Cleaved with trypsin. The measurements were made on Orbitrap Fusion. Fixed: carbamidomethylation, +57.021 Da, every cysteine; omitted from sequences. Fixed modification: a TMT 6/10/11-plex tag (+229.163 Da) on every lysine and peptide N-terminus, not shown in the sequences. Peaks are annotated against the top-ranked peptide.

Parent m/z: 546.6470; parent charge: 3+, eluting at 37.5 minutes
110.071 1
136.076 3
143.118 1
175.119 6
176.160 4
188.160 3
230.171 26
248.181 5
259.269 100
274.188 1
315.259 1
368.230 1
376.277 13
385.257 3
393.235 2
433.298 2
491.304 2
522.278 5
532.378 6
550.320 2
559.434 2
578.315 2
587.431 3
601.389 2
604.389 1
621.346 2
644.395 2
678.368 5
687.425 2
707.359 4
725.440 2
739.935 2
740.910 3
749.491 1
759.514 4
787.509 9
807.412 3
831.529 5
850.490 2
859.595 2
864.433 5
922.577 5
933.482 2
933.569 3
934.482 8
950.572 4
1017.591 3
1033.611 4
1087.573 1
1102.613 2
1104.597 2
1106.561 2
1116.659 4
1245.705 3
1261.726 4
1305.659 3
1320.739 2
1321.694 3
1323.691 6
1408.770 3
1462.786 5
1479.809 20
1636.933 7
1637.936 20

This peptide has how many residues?
Peptide length = 10 residues.

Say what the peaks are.
175.12 = y1 +R | 532.38 = y2 +K | 831.53 = y5 +GIE | 1017.59 = y7 +GE | 1116.66 = y8 +V | 1245.71 = y9 +E | 393.24 = b1 +Y | 522.28 = b2 +E | 621.35 = b3 +V | 678.37 = b4 +G | 807.41 = b5 +E | 864.43 = b6 +G | 1106.56 = b8 +IE | 644.40 = y3-NH3 | 550.32 = y8-NH3^2+ | 1637.94 = parent | 136.08 = immonium Y | 230.17 = whole tag

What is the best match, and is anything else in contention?
#1 YEVGEGIEKR [firm, 99%]